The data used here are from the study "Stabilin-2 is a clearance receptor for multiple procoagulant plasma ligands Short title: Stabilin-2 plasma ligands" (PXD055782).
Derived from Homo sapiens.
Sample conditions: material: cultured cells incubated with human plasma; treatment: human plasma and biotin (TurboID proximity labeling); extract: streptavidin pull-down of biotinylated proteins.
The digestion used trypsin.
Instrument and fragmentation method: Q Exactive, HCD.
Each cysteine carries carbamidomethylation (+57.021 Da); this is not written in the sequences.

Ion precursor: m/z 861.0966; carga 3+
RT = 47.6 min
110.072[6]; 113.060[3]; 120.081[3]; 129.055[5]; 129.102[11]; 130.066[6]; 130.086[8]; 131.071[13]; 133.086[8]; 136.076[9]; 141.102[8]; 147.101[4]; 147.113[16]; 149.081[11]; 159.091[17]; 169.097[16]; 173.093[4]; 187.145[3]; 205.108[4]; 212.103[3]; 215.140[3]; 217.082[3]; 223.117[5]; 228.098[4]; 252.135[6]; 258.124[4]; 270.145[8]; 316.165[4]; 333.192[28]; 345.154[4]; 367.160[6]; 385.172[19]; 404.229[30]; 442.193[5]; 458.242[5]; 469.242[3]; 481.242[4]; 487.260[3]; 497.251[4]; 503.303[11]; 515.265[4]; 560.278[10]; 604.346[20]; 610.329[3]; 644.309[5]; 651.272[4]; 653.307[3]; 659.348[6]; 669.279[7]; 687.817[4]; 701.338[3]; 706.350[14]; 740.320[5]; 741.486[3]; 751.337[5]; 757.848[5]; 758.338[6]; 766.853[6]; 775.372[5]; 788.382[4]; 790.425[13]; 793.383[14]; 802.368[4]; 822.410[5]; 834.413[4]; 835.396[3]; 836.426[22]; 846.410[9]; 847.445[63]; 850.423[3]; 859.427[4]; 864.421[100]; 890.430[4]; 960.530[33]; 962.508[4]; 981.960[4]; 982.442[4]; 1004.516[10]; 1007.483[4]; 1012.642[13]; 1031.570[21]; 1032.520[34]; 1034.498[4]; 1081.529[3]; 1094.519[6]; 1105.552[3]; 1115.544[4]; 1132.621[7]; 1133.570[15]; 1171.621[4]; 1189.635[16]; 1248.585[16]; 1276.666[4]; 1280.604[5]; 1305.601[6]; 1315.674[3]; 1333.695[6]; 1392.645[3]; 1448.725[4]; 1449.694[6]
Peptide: LTGRYDSAPATDGSGTALGWTVAWK
Reliability: 0.99
Lower-ranked matches: nothing close
Molecular formula: C115H173N31O37
Calculated mass: 2580.2609 Da
Precursor mass error: +2.8 ppm
Bond coverage: 20 of 24
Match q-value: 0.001
Taxon: Streptomyces avidinii
Neutral mass: 2580.268 Da
Cleavage: one end was not made by the enzyme
Order taken from the database: L1-T2, G3-D6
Ion assignments: 147.11 y1 | 333.19 y2 | 404.23 y3 | 503.30 y4 | 604.35 y5 | 790.43 y6 | 847.45 y7 | 960.53 y8 | 1031.57 y9 | 1132.62 y10 | 1189.64 y11 | 1276.67 y12 | 1333.70 y13 | 1448.73 y14 | 859.43 y17++ | 215.14 b2 | 706.35 b6 | 793.38 b7 | 864.42 b8 | 481.24 b9++ | 1032.52 b10 | 1133.57 b11 | 1248.59 b12 | 1305.60 b13 | 653.31 b13++ | 1392.65 b14 | 129.10 y1-H2O | 130.09 y1-NH3 | 316.17 y2-NH3 | 1171.62 y11-H2O | 1315.67 y13-H2O | 850.42 y17-H2O++ | 846.41 b8-H2O | 1115.54 b11-H2O | 644.31 b13-H2O++ | 687.82 b14-H2O++ | 766.85 b16-H2O++ | 802.37 b17-H2O++ | 187.15 a2 | 836.43 a8 | 1004.52 a10 | 141.10 internal-AP-CO | 169.10 internal-AP | 173.09 internal-AT | 217.08 internal-TD | 252.14 internal-PAT-H2O | 258.12 internal-AW | 270.15 internal-PAT | 345.15 internal-GWT | 385.17 internal-PATD | 442.19 internal-PATDG | 458.24 internal-LGWT | 136.08 Imm-Y | 159.09 Imm-W